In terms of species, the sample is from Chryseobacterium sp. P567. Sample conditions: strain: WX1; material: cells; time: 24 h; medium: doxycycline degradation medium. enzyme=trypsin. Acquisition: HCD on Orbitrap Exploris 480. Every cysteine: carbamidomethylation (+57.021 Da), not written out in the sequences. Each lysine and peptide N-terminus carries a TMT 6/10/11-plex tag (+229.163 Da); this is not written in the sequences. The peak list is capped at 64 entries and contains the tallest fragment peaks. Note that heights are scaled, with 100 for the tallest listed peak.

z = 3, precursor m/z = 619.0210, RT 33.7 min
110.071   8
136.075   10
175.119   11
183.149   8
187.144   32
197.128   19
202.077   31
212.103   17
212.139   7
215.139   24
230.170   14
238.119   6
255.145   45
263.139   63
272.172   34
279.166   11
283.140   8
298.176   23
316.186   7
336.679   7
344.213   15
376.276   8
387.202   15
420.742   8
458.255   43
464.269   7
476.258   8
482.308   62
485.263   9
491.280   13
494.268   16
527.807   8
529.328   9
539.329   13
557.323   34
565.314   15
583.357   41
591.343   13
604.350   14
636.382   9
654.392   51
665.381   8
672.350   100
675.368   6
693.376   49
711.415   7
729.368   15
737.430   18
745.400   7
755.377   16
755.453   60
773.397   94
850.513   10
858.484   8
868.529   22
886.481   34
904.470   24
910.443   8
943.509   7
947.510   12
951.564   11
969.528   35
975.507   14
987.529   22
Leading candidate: NNVDTLTLTATPIPR
Confidence: 0.99
Next best: n/a
Chemical formula: C78[13C]4H140N21[15N]O26
Monoisotopic mass: 1854.0414 Da
Precursor error: -0.1 ppm
Bond coverage: 12 of 14
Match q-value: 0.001
Source protein: Transcription-repair-coupling factor (mfd, A0AAD0YXD0)
Protein positions: 705-719
Precursor neutral mass: 1854.041 Da
Residues whose order the peaks leave open: L8-T9, P12-I13
Labelled peaks: 175.119 [y1], 187.144 [internal TL-CO], 197.128 [internal TL-H2O], 215.139 [internal TL], 230.170 [whole tag], 255.145 [y2-NH3], 272.172 [y2], 298.176 [internal TLT-H2O], 316.186 [internal TLT], 344.213 [b1], 458.255 [b2], 482.308 [y4], 529.328 [a3], 557.323 [b3], 583.357 [y5], 636.382 [y6-H2O], 654.392 [y6], 672.350 [b4], 737.430 [y7-H2O], 745.400 [a5], 773.397 [b5], 850.513 [y8-H2O], 858.484 [a6], 868.529 [y8], 886.481 [b6], 951.564 [y9-H2O], 987.529 [b7]